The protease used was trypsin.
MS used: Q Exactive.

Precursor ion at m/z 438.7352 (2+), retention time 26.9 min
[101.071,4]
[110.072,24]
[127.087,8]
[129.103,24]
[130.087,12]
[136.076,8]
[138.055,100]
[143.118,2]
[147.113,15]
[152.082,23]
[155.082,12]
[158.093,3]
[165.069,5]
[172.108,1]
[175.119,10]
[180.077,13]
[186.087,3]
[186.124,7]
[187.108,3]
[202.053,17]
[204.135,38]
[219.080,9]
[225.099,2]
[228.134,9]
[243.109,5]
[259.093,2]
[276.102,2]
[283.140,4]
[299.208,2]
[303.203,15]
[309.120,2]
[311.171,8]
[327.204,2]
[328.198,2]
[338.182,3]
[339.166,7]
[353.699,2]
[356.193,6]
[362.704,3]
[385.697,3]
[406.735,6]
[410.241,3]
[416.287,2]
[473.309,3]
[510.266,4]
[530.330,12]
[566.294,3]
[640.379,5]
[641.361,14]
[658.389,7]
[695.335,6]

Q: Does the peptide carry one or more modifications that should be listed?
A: Yes, this peptide carries oxidation on M2.

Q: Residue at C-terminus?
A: Lysine, i.e. K.

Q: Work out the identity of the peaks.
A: 147.11 y(1); 204.14 y(2); 303.20 y(3); 416.29 y(4); 473.31 y(5); 530.33 y(6); 658.39 y(7); 219.08 b(2); 129.10 y(1)-H2O; 130.09 y(1)-NH3; 186.12 y(2)-H2O; 187.11 y(2)-NH3; 641.36 y(7)-NH3; 155.08 b(2)-CH4SO; 283.14 b(3)-CH4SO; 510.27 b(6)-CH4SO; 406.74 parent-CH4SO²⁺; 228.13 GGL internal; 243.11 QGG internal; 327.20 GGLV internal; 356.19 QGGL internal; 101.07 Q immonium

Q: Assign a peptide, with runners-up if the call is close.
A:
1. AM[Oxidation]QGGLVGK | high

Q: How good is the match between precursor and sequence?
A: The error is +2.7 ppm, given a calculated m/z of 438.7340.

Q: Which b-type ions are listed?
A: b2.